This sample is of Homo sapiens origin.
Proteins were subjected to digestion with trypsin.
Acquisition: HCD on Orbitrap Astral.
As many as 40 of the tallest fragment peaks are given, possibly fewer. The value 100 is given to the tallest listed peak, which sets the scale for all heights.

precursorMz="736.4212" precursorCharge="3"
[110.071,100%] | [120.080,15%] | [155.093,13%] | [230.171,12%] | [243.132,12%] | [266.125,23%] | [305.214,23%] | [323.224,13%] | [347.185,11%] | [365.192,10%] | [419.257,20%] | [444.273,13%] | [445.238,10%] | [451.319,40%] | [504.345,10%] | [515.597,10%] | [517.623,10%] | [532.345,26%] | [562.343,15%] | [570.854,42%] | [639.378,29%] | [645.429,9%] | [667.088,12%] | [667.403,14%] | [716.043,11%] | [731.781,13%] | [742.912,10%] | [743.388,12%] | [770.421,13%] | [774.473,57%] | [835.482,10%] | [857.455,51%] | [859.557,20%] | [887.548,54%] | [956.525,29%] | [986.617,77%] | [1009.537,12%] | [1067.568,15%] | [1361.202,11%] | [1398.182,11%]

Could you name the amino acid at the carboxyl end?
That is lysine (K).

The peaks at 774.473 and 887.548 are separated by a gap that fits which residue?
A gap of 113.075 fits leucine or isoleucine (L/I), residue mass 113.084.

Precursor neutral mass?
(m/z − 1.00728) × 3 = 2206.242 Da.

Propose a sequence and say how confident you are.
* (tmtpro)-NIIELVHQVSMGMK(tmtpro) (99%)

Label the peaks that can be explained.
Imm-H 110.071; b6+ 986.617; b4+ 774.473; b5+ 887.548; y5+ 857.455; y1+ 451.319; y6+ 956.525; y3+ 639.378; b2+ 532.345; HQ internal 266.125; intact tag 305.214; b1+ 419.257; a5+ 859.557; y7-NH3+ 1067.568; b7++ 562.343; b9-NH3++ 667.403; y4+ 770.421; IE internal 243.132; a2+ 504.345; VHQ internal 365.192; b3+ 645.429

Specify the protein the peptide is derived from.
Tyrosine-protein kinase SYK (SYK, P43405), residues 470 to 483.

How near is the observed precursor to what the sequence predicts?
Calculated m/z 736.4227 implies an error of -2.1 ppm.

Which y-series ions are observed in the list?
y1, y3, y4, y5 and y6.